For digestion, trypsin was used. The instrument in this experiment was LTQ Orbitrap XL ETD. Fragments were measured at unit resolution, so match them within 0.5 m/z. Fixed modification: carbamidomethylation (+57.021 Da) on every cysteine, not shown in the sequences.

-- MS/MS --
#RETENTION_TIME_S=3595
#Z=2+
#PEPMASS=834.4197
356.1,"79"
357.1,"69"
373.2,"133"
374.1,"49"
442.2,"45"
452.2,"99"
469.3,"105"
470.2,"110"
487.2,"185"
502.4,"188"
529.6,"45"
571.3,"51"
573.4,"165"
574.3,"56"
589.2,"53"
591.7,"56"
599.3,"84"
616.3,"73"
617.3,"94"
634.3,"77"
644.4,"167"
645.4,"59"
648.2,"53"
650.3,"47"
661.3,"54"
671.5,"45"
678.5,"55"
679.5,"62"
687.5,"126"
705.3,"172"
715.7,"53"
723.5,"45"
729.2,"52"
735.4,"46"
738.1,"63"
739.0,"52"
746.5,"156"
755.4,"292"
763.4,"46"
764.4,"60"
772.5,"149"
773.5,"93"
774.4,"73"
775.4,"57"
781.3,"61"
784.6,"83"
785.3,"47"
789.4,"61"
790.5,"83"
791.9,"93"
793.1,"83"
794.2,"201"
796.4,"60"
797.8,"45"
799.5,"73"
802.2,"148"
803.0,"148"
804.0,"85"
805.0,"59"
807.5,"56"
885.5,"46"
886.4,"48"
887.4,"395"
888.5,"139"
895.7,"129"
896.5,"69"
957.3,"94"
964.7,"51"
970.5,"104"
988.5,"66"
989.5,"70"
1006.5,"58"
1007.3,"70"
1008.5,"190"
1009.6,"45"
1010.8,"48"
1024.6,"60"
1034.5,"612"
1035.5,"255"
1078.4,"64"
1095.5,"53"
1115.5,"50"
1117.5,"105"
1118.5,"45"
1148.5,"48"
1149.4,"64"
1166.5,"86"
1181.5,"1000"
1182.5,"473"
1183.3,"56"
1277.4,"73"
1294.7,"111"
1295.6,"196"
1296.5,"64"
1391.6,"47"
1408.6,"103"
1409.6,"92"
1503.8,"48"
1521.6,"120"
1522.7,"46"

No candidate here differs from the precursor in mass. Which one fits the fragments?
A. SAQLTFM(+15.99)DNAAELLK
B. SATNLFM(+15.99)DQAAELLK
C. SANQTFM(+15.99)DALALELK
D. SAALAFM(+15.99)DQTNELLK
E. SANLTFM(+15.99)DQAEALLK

Choice B, SATNLFM(+15.99)DQAAELLK. Totals of matched b and y ions: 13 for A, 25 for B, 10 for C, 9 for D and 19 for E.

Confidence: 99%
What each peak is: b4-H2O+ (356.1); y3+ (373.2); b4+ (374.1); b5-H2O+ (469.3); b5-NH3+ (470.2); b5+ (487.2); y4+ (502.4); y5+ (573.4); y5+ 13C (574.3); b6-H2O+ (616.3); b6-NH3+ (617.3); b6+ (634.3); y6+ (644.4); y6+ 13C (645.4); y13-H2O++ (746.5); y7-NH3+ or y13++ (755.4); y7+ (772.5); y7+ 13C (773.5); b7+ (781.3); y8+ (887.4); y8+ 13C (888.5); b9-H2O+ (1006.5); b9-NH3+ (1007.3); b9+ (1024.6); y9+ (1034.5); y9+ 13C (1035.5); b10-NH3+ (1078.4); b10+ (1095.5); b11-H2O+ (1148.5); b11-NH3+ (1149.4); b11+ (1166.5); y10+ (1181.5); y10+ 13C (1182.5); y11+ (1294.7); b12+ (1295.6); b12+ 13C (1296.5); b13+ or y12+ (1408.6); b14-H2O+ (1503.8); b14+ (1521.6); b14+ 13C (1522.7)